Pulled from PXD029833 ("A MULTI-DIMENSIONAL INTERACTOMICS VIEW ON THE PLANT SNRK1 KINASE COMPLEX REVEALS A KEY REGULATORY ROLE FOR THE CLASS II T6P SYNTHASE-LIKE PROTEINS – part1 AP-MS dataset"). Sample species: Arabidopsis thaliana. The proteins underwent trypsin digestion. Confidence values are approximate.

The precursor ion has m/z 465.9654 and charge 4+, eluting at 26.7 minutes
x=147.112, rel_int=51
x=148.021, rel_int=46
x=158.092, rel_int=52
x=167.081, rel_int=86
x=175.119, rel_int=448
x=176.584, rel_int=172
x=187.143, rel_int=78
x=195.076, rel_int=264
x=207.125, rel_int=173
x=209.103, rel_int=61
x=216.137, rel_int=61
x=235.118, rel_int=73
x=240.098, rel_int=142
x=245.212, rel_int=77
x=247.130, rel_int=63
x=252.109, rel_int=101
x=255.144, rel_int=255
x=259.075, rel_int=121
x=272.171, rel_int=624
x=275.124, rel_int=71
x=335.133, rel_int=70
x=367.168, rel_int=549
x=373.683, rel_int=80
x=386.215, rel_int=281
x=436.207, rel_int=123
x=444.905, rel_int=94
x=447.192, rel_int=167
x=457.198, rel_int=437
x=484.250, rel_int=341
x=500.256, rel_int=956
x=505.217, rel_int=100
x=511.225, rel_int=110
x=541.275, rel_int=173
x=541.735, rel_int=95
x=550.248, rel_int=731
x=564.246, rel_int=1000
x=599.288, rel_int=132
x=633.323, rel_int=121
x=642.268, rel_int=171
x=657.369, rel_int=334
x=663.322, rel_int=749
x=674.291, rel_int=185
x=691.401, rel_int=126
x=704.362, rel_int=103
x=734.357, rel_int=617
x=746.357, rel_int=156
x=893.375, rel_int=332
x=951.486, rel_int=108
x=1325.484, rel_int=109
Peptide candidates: {"[Gln->pyro-Glu]-QQQHHHNPHAYNNPR": "99%"}
Modified residues: cyclisation to pyroglutamate on the N-terminus
Chemical formula: C79H109N31O23
Backbone bonds with an ion: 11 of 14
Source protein: UBP1-associated protein 2A (UBA2A, Q9LES2)
Neutral mass: 1859.832 Da
Stretches of unproven order: Q1-Q2, Q3-H4, H6-N7
Assigned peaks: y1 = 175.119, y2 = 272.171, y3 = 386.215, y4 = 500.256, y5 = 663.322, y6 = 734.357, y7^2 = 436.207, b2 = 240.098, b4 = 505.217, b5 = 642.268, b7 = 893.375, b7^2 = 447.192, b9^2 = 564.246, y1-NH3 = 158.092, y2-NH3 = 255.144, internal PH-CO = 207.125, internal HA = 209.103, internal PH = 235.118, internal HH-CO = 247.130, internal HN = 252.109, internal HH = 275.124